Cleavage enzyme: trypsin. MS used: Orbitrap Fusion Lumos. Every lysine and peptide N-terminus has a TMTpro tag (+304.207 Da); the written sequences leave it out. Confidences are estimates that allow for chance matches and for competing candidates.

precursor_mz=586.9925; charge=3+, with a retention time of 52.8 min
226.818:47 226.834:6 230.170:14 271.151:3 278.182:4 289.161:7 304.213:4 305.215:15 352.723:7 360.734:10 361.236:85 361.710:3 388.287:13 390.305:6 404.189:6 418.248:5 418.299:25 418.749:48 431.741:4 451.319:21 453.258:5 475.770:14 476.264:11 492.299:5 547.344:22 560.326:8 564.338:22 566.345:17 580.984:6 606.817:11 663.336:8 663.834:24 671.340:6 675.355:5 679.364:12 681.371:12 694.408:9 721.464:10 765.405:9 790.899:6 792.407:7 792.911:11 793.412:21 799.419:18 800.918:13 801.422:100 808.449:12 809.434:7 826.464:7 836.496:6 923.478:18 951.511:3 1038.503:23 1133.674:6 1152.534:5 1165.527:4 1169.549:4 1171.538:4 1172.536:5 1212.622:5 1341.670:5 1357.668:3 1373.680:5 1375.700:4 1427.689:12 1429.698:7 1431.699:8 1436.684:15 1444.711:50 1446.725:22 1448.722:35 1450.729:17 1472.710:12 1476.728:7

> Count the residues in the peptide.
A total of 9 residues.

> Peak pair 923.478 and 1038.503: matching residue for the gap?
Gap: 115.025 | Match: aspartate (D) | Residue mass: 115.027

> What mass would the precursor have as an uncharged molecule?
(m/z − 1.00728) × 3 = 1757.956 Da.

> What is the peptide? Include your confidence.
  LEFNN(deam)DNRK - 90%
  LEFN(deam)NDNRK - 10%

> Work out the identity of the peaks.
304.213 (y2^2); 305.215 (tag ion); 352.723 (y3-NH3^2); 361.236 (y3^2); 390.305 (a1); 418.299 (b1); 418.749 (y4^2); 451.319 (y1); 476.264 (y5^2); 547.344 (b2); 580.984 (p-H2O^3); 606.817 (y7^2); 671.340 (y8^2); 694.408 (b3); 721.464 (y3); 808.449 (b4); 836.496 (y4); 923.478 (b5); 951.511 (y5); 1038.503 (b6); 1152.534 (b7); 1212.622 (y7); 1341.670 (y8)

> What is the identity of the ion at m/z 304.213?
m/z 304.213 is y2^2: the last 2 residues (RK), charge 2+.

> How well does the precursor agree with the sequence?
A theoretical m/z of 586.9925 puts the error at 0.0 ppm.

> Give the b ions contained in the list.
b1, b2, b3, b4, b5, b6 and b7.